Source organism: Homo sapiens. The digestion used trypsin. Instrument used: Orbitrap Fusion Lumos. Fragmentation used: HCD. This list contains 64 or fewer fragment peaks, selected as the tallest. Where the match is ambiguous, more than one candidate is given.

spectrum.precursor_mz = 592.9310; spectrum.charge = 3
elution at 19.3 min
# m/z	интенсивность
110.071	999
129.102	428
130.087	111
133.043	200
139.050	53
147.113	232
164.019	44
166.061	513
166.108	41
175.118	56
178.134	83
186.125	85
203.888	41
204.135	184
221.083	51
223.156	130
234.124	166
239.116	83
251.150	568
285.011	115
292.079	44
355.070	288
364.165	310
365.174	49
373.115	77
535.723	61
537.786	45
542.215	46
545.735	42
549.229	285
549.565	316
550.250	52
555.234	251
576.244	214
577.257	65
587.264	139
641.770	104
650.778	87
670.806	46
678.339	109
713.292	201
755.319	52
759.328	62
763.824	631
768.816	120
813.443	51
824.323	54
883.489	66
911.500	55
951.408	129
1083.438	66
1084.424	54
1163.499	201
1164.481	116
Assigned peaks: 110.071 is immonium H; 763.824 is y13²⁺; 251.150 is b2; 129.102 is y1-H2O; 364.165 is y3; 555.234 is y14³⁺; 147.113 is y1; 576.244 is y5; 713.292 is y12²⁺; 133.043 is immonium C(cam); 204.135 is y2; 587.264 is parent-NH3³⁺; 223.156 is a2; 130.087 is y1-NH3; 186.125 is y2-H2O; 239.116 is HT internal; 373.115 is C(+57.02)PD internal; 1083.438 is y9; 755.319 is y13-NH3²⁺; 542.215 is y9²⁺
Candidate sequences:
1. IHTGERPYSC(+57.02)PDC(+57.02)GK (99%)
Modifications: carbamidomethylation on C10 and carbamidomethylation on C13; Theoretical neutral mass: 1775.7719 Da; Share of listed intensity explained: 58%; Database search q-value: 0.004; Protein: Zinc finger protein 574 (ZNF574, Q6ZN55); Residues: 815-829; Organism: Homo sapiens; Observed mass: 1775.771 Da; Order not shown by the fragments: G4-R6, P7-C10, P11-D12